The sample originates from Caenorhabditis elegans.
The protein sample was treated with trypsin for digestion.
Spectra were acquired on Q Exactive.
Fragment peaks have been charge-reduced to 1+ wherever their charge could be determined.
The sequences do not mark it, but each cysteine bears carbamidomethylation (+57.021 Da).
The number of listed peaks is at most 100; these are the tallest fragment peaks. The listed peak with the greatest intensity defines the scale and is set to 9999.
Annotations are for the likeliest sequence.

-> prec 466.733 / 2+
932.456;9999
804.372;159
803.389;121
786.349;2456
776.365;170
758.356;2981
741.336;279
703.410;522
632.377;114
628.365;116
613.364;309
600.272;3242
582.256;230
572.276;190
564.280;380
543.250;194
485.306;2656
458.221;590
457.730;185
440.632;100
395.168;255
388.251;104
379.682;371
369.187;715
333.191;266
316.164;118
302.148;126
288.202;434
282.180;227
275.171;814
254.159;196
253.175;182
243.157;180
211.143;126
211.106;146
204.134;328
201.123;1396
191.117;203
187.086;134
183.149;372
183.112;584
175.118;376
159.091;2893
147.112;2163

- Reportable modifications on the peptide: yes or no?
  No reportable modification.

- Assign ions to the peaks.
  147.112 y1
333.191 y2
564.280 y5
254.159 b2
369.187 b3
543.250 b5
600.272 b6
786.349 b7
316.164 y2-NH3
582.256 b6-H2O
572.276 a6
758.356 a7
457.730 prec-H2O 2+
458.221 prec-NH3 2+
932.456 prec
159.091 W immonium

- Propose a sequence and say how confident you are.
  RPDSSGWK
How sure: confident

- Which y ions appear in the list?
  y1, y2 and y5.